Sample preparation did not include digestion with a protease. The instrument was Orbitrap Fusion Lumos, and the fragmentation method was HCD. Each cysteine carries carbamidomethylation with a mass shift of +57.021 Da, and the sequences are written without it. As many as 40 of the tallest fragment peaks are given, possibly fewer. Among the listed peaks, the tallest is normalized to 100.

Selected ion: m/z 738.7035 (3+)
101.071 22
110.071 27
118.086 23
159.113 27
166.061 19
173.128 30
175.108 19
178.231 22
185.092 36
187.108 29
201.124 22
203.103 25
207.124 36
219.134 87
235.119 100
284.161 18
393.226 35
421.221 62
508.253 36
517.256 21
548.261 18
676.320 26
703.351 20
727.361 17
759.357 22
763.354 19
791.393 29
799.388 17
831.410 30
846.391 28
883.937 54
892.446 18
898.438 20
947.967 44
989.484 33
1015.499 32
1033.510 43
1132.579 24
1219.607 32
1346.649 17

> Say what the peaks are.
118.09 y(1) +V; 219.13 y(2) +T; 898.44 y(8); 187.11 b(2) +VS; 284.16 b(3) +P; 421.22 b(4) +H; 703.35 b(7) +PGQ; 831.41 b(8) +Q; 1033.51 b(10) +TT; 517.26 b(10)++; 1132.58 b(11) +V; 1219.61 b(12) +S; 727.36 b(14)++ +PH; 791.39 b(15)++ +Q; 883.94 b(17)++ +GQ; 947.97 b(18)++ +Q; 201.12 y(2)-H2O; 1015.50 b(10)-H2O; 508.25 b(10)-H2O++; 989.48 b(19)-H2O++; 159.11 a(2); 393.23 a(4); 175.11 int. TT-CO; 185.09 int. SP; 203.10 int. TT; 207.12 int. PH-CO; 235.12 int. PH; 548.26 int. PHQGQ; 676.32 int. PHQGQQ; 101.07 Q immonium; 110.07 H immonium

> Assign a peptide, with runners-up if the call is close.
VSPHPGQQTTVSPHQGQQTTV - 99%